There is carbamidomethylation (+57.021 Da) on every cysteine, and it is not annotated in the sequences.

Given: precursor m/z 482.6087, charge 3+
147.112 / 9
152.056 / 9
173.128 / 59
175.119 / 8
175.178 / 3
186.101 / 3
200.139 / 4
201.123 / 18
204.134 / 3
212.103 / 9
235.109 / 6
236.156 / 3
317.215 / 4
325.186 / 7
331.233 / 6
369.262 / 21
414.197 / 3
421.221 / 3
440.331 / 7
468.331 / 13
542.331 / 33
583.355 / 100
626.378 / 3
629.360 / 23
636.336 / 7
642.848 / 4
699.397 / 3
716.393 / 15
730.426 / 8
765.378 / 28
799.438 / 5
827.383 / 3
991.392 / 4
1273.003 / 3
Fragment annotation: 147.112 is y(1), 200.139 is y(2)-H2O, 201.123 is y(2)-NH3, 212.103 is int(PN), 235.109 is int(FS), 325.186 is int(PNI), 331.233 is y(3), 369.262 is b(3), 440.331 is a(4), 468.331 is b(4), 542.331 is y(5), 583.355 is b(5), 629.360 is y(6), 716.393 is y(7), 730.426 is b(6), 799.438 is b(7)-H2O
Candidate: RVLVDFSSPNIAK
Est. probability: 99%
Modifications: none | Calculated mass: 1444.8038 Da | Mass error: +0.3 ppm | Protein: Probable arginine--tRNA ligase, cytoplasmic (rars-1, Q19825) | Residues: 245-257 | Precursor neutral mass: 1444.804 Da

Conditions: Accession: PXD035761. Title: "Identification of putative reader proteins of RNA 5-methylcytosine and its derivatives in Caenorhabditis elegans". Material from Caenorhabditis elegans was analysed. Sample conditions: material: whole worm lysate, RNA bait pulldown; time: gravid adult; medium: NGM plates with E. coli HB101. Protein cleavage by trypsin. Acquisition was done on Q Exactive. Charge deconvolution was applied to those fragments whose charge was readable.